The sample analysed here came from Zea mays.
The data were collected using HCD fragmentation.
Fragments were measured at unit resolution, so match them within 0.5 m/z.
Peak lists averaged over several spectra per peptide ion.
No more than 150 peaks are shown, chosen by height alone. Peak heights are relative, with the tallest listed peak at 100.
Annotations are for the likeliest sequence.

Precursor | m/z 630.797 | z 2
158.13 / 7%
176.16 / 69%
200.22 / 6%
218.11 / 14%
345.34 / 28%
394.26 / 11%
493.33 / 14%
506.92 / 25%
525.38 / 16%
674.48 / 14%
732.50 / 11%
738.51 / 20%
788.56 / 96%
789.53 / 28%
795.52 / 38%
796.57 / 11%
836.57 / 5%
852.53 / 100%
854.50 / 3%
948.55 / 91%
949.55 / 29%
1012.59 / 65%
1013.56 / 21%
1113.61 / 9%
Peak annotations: y3 at 345.34, y6 at 738.51, y7 at 795.52, y8 at 852.53, y9 at 1012.59, y9²⁺ at 506.92, y10 at 1113.61, y1-NH3 at 158.13, y7 isotope at 796.57, y9 isotope at 1013.56
Candidates, best first:
1. FTC[Carbamidomethyl]GGFVM[Oxidation]GLR: 99%
Elemental formula: C55H85N15O15S2
Monoisotopic mass: 1259.5791 Da
Share of listed intensity explained: 44%
Cleavages seen: 6 of 10
Order not shown by the fragments: F6-M8, G9-R11